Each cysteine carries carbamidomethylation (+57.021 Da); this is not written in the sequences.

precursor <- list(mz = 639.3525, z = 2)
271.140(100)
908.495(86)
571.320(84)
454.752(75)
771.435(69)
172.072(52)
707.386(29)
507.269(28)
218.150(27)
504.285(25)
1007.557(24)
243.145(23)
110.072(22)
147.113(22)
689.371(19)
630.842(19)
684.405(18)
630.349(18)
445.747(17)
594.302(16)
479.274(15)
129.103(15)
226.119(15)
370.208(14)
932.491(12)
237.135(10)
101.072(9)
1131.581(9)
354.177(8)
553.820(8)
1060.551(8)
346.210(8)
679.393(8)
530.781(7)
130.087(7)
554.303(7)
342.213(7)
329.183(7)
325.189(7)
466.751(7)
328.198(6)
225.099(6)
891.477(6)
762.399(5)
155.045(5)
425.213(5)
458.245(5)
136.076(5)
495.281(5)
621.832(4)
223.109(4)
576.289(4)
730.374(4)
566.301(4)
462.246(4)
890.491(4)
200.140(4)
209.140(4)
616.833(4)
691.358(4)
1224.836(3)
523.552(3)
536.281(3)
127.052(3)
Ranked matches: {"GNVVHSLPQQAK": "near certain"}
Mods: none
Elemental formula: C55H92N18O17
Calculated monoisotopic mass: 1276.6888 Da
Precursor mass error: +1.3 ppm
Matched intensity: 94%
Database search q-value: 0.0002
Protein: Eukaryotic translation initiation factor 2A (YGR054W, P53235)
Observed mass: 1276.690 Da
Ion assignments:
271.140(100) b_3
908.495(86) y_8
571.320(84) y_5
454.752(75) y_8++
771.435(69) y_7
172.072(52) b_2
707.386(29) b_7
507.269(28) b_5
218.150(27) y_2
504.285(25) y_9++
1007.557(24) y_9
243.145(23) a_3
110.072(22) Imm-H
147.113(22) y_1
689.371(19) b_7-H2O
630.842(19) parent-NH3++
684.405(18) y_6
630.349(18) parent-H2O++
445.747(17) y_8-H2O++
594.302(16) b_6
479.274(15) a_5
129.103(15) y_1-H2O
226.119(15) internal PQ
370.208(14) b_4
932.491(12) b_9
237.135(10) internal VH
101.072(9) Imm-Q
1131.581(9) b_11
354.177(8) internal PQQ
553.820(8) y_10++
1060.551(8) b_10
346.210(8) y_3
679.393(8) a_7
530.781(7) b_10++
130.087(7) y_1-NH3
554.303(7) unknown
342.213(7) a_4
329.183(7) y_3-NH3
325.189(7) unknown
466.751(7) b_9++
328.198(6) y_3-H2O
225.099(6) internal HS
891.477(6) y_8-NH3
762.399(5) unknown
155.045(5) b_2-NH3
425.213(5) internal PQQA
458.245(5) unknown
136.076(5) unknown
495.281(5) y_9-H2O++
621.832(4) unknown
223.109(4) unknown
576.289(4) b_6-H2O
730.374(4) unknown
566.301(4) b_11++
462.246(4) unknown
890.491(4) y_8-H2O
200.140(4) y_2-H2O
209.140(4) internal VH-CO
616.833(4) unknown
691.358(4) unknown
1224.836(3) unknown
523.552(3) unknown
536.281(3) unknown
127.052(3) unknown

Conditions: The sample material stems from Saccharomyces cerevisiae. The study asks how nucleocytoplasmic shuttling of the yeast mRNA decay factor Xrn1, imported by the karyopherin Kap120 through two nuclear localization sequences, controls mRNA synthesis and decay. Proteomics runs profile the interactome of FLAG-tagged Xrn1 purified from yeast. Recorded for this sample: treatment: anti-FLAG pull-down (bait Xrn1-FLAG); extract: SDS-PAGE in-gel tryptic digest. Digest: trypsin. The instrument was Q Exactive, and the fragmentation method was HCD.